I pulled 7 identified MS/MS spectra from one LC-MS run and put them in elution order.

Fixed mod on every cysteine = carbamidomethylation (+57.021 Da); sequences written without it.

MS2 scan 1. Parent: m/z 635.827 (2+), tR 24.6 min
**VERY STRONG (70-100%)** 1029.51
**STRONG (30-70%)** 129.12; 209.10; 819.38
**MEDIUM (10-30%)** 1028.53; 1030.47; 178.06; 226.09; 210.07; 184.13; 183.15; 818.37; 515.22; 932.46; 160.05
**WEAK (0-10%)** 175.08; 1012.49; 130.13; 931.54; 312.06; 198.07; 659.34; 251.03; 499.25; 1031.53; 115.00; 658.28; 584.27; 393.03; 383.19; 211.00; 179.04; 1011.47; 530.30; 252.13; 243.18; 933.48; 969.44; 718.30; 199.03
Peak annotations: y1 at 175.08 | y3 at 383.19 | y4 at 530.30 | y5 at 658.28 | y6 at 818.37 | y8 at 1028.53 | y8++ at 515.22 | b2 at 243.18 | y8-NH3 at 1011.47 | b2-NH3 at 226.09
ID: NKPICQFAHR
Estimated confidence: 99%
Explained intensity: 19%; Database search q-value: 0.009

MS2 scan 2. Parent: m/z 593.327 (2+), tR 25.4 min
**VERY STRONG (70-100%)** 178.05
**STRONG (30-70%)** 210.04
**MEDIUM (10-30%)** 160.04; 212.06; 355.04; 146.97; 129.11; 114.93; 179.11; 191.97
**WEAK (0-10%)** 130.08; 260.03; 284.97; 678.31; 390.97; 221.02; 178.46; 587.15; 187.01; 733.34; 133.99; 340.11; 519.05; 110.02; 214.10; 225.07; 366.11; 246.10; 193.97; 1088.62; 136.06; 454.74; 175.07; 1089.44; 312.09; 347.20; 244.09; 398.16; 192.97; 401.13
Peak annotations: y1 at 146.97 | y2 at 260.03 | y6 at 733.34 | y9 at 1088.62 | b2 at 212.06 | b3 at 340.11 | y1-H2O at 129.11 | b2-H2O at 193.97 | a3 at 312.09
ID: PNQLSKEELK
Estimated confidence: 99%
Explained intensity: 19%; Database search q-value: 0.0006

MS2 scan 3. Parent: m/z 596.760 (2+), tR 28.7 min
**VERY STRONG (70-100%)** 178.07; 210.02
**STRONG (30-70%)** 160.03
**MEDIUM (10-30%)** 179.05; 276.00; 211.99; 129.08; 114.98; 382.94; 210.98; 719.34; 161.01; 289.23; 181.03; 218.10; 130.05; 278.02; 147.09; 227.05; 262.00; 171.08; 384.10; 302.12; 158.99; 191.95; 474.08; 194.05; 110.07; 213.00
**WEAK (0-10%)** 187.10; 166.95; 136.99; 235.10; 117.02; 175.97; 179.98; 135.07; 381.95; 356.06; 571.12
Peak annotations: y1 at 147.09 | y2 at 218.10 | y3 at 289.23 | y6 at 719.34 | b4 at 474.08 | y1-H2O at 129.08 | b2-NH3 at 227.05 | b5-H2O at 571.12 | immonium W at 158.99
ID: QDTEDWEAAK
Estimated confidence: 90%
Explained intensity: 16%; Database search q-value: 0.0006

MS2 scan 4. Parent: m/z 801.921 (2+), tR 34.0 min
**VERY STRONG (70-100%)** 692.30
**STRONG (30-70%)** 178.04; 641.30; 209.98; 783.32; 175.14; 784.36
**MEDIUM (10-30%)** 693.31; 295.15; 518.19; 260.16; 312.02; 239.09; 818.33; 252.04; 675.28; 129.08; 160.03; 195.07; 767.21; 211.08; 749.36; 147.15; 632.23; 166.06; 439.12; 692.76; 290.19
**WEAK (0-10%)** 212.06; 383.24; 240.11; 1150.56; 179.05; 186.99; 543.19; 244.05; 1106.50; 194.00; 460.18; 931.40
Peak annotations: y1 at 147.15 | y2 at 260.16 | y4 at 460.18 | y8++ at 439.12 | y11 at 1150.56 | b2 at 239.09 | y1-H2O at 129.08 | y9-NH3 at 931.40
ID: HTLTTTASSQDVTLK
Estimated confidence: 90%
Explained intensity: 12%; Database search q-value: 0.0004

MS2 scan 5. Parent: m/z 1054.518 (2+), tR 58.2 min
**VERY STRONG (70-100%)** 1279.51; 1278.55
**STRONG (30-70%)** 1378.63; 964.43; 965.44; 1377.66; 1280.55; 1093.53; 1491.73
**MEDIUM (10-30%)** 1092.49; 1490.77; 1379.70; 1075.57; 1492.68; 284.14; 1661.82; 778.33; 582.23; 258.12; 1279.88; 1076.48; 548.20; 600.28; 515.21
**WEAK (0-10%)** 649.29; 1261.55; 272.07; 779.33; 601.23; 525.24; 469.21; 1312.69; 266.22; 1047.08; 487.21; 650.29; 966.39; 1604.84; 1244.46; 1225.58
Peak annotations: y5 at 548.20 | y6 at 649.29 | y7 at 778.33 | y9 at 964.43 | y10 at 1092.49 | y11 at 1278.55 | y12 at 1377.66 | y13 at 1490.77 | y2-H2O at 258.12 | y11-NH3 at 1261.55 | b3-H2O at 272.07 | b6-H2O at 487.21 | b7-H2O at 600.28 | b13-H2O at 1312.69
ID: TSTASGLLVWQGEETGQSTR
Estimated confidence: 90%
Explained intensity: 36%; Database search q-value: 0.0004

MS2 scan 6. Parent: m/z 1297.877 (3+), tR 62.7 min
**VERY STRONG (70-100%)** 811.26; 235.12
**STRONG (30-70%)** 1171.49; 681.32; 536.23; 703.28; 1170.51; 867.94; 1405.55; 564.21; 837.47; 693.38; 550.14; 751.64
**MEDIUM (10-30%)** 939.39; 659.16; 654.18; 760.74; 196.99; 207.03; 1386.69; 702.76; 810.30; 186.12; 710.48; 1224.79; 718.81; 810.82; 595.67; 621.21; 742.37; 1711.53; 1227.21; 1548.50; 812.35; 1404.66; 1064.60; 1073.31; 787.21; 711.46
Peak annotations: y4 at 550.14 | y5 at 710.48 | y6 at 811.26 | y8 at 1073.31 | b5 at 564.21 | b6 at 621.21 | b10 at 1064.60 | b12++ at 681.32 | b14++ at 760.74 | b15++ at 810.30 | y23-H2O++ at 1405.55 | b2-H2O at 196.99 | a5 at 536.23 | y6 iso1 at 812.35
ID: LTDPHGPFAQCHSAVDPSTYYSNCLFDTCNCEK
Estimated confidence: 90%
Explained intensity: 38%; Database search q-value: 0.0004

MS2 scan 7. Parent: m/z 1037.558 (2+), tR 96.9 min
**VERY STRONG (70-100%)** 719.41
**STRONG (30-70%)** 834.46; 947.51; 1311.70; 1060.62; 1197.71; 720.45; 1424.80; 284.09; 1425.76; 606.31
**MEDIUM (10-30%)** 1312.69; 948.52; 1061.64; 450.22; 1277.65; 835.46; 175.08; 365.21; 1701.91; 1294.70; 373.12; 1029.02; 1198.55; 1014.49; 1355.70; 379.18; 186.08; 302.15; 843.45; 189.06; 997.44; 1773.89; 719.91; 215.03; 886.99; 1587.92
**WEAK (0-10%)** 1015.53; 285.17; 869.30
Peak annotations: y1 at 175.08 | y3 at 379.18 | y4 at 450.22 | y6 at 606.31 | y7 at 719.41 | y8 at 834.46 | y9 at 947.51 | y10 at 1060.62 | y11 at 1197.71 | y12 at 1311.70 | y13 at 1424.80 | y14 at 1587.92 | y15 at 1701.91 | y16++ at 886.99 | b2 at 189.06 | b3 at 302.15 | b4 at 373.12 | b9 at 1014.49 | b12 at 1355.70 | y12-NH3 at 1294.70 | b3-H2O at 284.09 | b9-NH3 at 997.44 | y8 iso1 at 835.46 | y9 iso1 at 948.52 | b9 iso1 at 1015.53 | y10 iso1 at 1061.64 | y11 iso1 at 1198.55 | y12 iso1 at 1312.69 | y13 iso1 at 1425.76
ID: STIANYLNHLIDIGVAGFR
Estimated confidence: 99%
Explained intensity: 83%; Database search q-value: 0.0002

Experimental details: Protease for the digest: trypsin. Fragmentation was carried out by HCD. Fragment m/z values are accurate only to about 0.5.